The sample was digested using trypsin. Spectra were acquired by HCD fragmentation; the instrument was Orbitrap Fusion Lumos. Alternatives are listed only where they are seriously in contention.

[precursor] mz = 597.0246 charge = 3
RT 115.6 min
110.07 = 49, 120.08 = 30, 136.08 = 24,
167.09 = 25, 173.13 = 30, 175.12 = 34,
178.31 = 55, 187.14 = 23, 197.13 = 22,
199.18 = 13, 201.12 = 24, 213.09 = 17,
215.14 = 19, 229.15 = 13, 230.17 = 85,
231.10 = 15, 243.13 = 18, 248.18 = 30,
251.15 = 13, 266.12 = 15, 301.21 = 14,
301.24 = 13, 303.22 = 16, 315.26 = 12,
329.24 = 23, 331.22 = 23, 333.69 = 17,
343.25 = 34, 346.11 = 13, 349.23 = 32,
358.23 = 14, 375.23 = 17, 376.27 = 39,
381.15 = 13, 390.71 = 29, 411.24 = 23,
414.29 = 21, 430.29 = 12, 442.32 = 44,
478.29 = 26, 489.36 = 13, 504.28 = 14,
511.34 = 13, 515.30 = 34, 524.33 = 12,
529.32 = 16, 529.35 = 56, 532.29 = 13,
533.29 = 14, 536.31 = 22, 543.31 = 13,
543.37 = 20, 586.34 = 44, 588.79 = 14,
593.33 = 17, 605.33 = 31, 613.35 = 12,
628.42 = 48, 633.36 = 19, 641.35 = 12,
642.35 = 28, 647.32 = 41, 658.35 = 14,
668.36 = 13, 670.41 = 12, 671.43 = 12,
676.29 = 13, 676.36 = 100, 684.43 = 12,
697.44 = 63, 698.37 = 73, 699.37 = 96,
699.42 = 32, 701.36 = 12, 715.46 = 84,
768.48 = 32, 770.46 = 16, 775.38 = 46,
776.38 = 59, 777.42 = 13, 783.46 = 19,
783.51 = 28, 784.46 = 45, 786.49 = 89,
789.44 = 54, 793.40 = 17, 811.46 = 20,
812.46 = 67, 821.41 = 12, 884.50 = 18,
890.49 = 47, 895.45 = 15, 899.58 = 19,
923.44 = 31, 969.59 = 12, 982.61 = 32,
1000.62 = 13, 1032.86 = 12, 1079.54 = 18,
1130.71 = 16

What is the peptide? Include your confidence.
[TMT6plex]-LVSVSALTLATETVR, secure

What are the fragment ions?
y(6)	676.36
b(6)	786.49
tag ion	230.17
b(5)	715.46
b(5)-H2O	697.44
b(3)	529.35
y(7)	789.44
b(4)	628.42
y(8)	890.49
b(2)	442.32
b(1)	343.25
y(1)	175.12
b(8)-H2O	982.61
b(6)-H2O	768.48
y(5)	605.33
b(7)	899.58
y(3)	375.23
y(4)	504.28
y(6)-H2O	658.35
b(3)-H2O	511.34
b(8)	1000.62
a(1)	315.26

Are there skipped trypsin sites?
Missed sites: 0.

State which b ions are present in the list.
b1, b2, b3, b4, b5, b6, b7 and b8.

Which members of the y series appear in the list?
y1, y3, y4, y5, y6, y7 and y8.